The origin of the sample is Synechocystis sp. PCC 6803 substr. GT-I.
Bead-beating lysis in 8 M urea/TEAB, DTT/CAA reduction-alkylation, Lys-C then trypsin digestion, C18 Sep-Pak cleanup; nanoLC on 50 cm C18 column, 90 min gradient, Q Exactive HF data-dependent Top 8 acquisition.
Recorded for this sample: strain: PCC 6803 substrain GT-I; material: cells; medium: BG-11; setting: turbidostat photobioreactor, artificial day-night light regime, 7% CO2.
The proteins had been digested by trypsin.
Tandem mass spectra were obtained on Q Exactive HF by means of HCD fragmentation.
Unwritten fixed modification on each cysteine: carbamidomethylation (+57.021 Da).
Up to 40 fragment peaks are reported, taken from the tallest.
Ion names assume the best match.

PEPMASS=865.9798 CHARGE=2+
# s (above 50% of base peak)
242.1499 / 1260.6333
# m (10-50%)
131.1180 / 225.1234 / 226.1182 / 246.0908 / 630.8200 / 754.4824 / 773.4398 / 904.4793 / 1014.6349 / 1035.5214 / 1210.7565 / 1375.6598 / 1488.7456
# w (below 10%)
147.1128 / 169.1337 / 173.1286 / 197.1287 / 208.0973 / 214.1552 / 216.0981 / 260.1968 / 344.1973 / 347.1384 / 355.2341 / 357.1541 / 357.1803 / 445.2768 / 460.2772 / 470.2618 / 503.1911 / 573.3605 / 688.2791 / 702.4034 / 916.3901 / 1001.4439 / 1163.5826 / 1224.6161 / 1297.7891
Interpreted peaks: 147.1128 = y1, 445.2768 = y5, 754.4824 = y8, 1014.6349 = y10, 1210.7565 = y12, 1297.7891 = y13, 246.0908 = b2, 347.1384 = b3, 503.1911 = b5-H2O, 242.1499 = LAG internal, 344.1973 = PVF internal, 355.2341 = ILAG internal
Best hit: MNTSSPVFIPVILAGGK
Est. probability: 99%
Calculated monoisotopic mass: 1729.9437 Da
Precursor mass error: +0.8 ppm
Explained intensity: 42%
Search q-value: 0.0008
Source protein: mannose-1-phosphate guanylyltransferase (rfbM, P74172)
Taxon: Synechocystis sp.
Neutral mass: 1729.945 Da
Stretches of unproven order: M1-N2, P6-V7, F8-I9, P10-I12, L13-G16